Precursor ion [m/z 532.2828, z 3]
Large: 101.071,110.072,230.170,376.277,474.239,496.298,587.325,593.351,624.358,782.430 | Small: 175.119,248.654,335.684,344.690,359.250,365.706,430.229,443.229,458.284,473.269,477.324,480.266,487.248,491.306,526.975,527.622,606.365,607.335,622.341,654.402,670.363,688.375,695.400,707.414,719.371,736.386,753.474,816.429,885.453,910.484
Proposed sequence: (tmt)-YSLHENMDK(tmt) - 0.99
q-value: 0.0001
Protein match: Monoacylglycerol lipase ABHD6 (Abhd6, Q5XI64)
Protein's organism: Rattus norvegicus
Measured neutral mass: 1593.827 Da
Residues whose order the peaks leave open: Y1-S2
Peak labels: immonium H = 110.072, tag ion = 230.170, y1-NH3+ = 359.250, b4++ = 365.706, y1+ = 376.277, b5++ = 430.229, b2+ = 480.266, b6++ = 487.248, y2+ = 491.306, b3+ = 593.351, y3+ = 622.341, y4-NH3+ = 719.371, y4+ = 736.386
Apparently also in the isolation window: (tmt)-EVPVVHTETK(tmt) (3+, m/z 532.98): b2+ = 458.284, y2+ = 477.324, y3+ = 606.365, b4+ = 654.402, y4+ = 707.414, b5+ = 753.474

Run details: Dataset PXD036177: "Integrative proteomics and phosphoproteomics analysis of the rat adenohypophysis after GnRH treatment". Sampled organism(s): Rattus norvegicus. Conditions of this sample: material: adenohypophysis; multiplexed conditions: negative control and GnRH (gonadorelin) treated. Proteins were cut into peptides with trypsin. The instrument in this experiment was Q Exactive HF; ions were fragmented by HCD.